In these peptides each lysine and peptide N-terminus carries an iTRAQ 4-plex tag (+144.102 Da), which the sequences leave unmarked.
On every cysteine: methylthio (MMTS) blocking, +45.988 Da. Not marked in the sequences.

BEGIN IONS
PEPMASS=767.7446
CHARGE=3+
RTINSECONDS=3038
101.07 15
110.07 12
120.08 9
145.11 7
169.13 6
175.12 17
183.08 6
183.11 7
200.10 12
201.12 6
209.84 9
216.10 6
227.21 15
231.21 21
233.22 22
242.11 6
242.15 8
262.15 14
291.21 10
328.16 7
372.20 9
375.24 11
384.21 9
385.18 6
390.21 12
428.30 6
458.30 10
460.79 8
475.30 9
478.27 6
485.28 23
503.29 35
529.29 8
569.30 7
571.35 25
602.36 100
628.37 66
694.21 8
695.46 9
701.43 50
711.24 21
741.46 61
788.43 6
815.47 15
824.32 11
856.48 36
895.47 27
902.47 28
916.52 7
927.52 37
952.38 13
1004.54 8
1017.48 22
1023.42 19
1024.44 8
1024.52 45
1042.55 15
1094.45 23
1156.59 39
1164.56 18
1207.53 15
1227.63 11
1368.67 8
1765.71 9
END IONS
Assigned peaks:
* 145.11 = whole tag
* 175.12 = y1
* 183.11 = internal SL-H2O
* 201.12 = internal SL
* 216.10 = internal NT
* 262.15 = y2
* 372.20 = b3-H2O
* 375.24 = y3
* 390.21 = b3
* 475.30 = a4
* 485.28 = b4-H2O
* 503.29 = b4
* 571.35 = y5
* 602.36 = b5
* 628.37 = y6
* 701.43 = b6
* 741.46 = y7
* 815.47 = b7
* 856.48 = y8
* 916.52 = b8
* 927.52 = y9
* 1042.55 = y10
* 1156.59 = y11
* 1227.63 = y12
* 1368.67 = y14-NH3
Peptide call: ASSLVVNTGTANDADLGPVISR
Estimated probability: 99%
Formula: C94[13C]3H165N28[15N]O35
Calculated mass: 2300.2094 Da
Share of listed intensity explained: 55%
Cleavages seen: 17 of 21
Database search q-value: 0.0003
Measured neutral mass: 2300.212 Da
Order taken from the database: A1-S3, G9-T10, P18-V19

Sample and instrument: Organisms in this study: Triticum aestivum and Triticum turgidum subsp. durum. The sample: material: wholemeal flour (grain); extract: total extractable protein (50% 1-propanol, Tris-HCl, DTT), tryptic peptides; itraq mix: control cultivar (114, 116) and ATI-silenced line (115, 117). Protease for the digest: trypsin. Acquisition instrument: Q Exactive HF.